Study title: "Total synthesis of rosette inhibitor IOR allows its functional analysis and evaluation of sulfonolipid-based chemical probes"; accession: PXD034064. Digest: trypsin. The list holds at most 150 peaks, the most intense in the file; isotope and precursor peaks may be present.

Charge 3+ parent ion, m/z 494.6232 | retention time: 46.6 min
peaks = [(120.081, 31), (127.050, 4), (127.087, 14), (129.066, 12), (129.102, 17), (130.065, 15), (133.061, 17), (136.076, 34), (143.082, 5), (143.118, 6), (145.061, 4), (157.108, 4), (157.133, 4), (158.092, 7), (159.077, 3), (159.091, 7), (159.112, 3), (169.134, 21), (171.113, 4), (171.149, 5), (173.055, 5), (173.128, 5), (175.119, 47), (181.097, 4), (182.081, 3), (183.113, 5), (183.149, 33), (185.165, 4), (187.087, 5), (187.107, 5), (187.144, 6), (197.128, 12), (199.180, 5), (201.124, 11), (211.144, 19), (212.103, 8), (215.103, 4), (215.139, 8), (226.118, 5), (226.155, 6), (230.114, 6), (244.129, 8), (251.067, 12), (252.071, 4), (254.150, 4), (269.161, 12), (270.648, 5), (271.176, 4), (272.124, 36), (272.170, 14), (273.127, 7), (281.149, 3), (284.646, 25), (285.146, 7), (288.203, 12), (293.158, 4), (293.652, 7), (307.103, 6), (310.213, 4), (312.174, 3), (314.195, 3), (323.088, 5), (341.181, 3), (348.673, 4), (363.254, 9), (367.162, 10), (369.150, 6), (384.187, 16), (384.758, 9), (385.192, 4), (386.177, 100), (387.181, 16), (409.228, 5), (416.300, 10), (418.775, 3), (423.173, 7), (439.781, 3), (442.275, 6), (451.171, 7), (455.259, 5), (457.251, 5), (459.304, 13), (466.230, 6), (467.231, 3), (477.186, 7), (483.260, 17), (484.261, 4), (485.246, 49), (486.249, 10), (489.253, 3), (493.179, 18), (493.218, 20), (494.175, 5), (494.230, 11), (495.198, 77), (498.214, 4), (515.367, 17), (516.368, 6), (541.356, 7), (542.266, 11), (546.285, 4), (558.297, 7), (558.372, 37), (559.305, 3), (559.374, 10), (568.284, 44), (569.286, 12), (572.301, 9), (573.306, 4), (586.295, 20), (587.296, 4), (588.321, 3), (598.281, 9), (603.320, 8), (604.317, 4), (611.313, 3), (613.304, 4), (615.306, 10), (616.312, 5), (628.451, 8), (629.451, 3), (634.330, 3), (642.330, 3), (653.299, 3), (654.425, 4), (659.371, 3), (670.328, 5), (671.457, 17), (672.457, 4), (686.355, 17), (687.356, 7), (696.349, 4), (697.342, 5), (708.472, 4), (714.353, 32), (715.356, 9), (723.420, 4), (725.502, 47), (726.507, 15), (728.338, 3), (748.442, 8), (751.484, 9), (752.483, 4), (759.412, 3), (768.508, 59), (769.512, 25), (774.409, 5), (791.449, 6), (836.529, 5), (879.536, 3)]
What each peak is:
internal GD-CO 145.061
y1-H2O+ 157.108
y1-NH3+ 158.092
internal GD 173.055
internal VT-CO 173.128
y1+ 175.119
internal VT-H2O 183.113
internal PL-CO 183.149
internal DV-CO 187.107
internal VT 201.124
internal PL 211.144
internal TQ-H2O 212.103
internal DV 215.103
internal QP 226.118
internal TQ 230.114
y2-NH3+ 271.176
internal GDV 272.124
internal GDV M+1 273.127
b6-H2O++ 284.646
b6-H2O++ M+1 285.146
y2+ 288.203
b6++ 293.652
internal PLV 310.213
b7-H2O++ 348.673
b4-NH3+ 369.150
y6++ 384.758
b4+ 386.177
b4+ M+1 387.181
y3-NH3+ 442.275
a5+ 457.251
y3+ 459.304
b5+ 485.246
b5+ M+1 486.249
a6+ 558.297
y4+ 558.372
a6+ M+1 559.305
y4+ M+1 559.374
b6-H2O+ 568.284
b6-H2O+ M+1 569.286
b6+ 586.295
b6+ M+1 587.296
y5-NH3+ 654.425
y5+ 671.457
y5+ M+1 672.457
a7+ 686.355
a7+ M+1 687.356
b7+ 714.353
b7+ M+1 715.356
y6-NH3+ 751.484
y6-NH3+ M+1 752.483
y6+ 768.508
y6+ M+1 769.512
y7-NH3+ 879.536
Top candidate: RGGDVTQPLVK(carb)IR (probable)
Molecular formula: C63H112N22O19; Intensity explained: 49%; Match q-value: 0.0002; Source protein: Uncharacterized protein (PTSG_02304, F2U1T7); Protein positions: 1079-1091; Taxon: Salpingoeca rosetta; Measured neutral mass: 1480.848 Da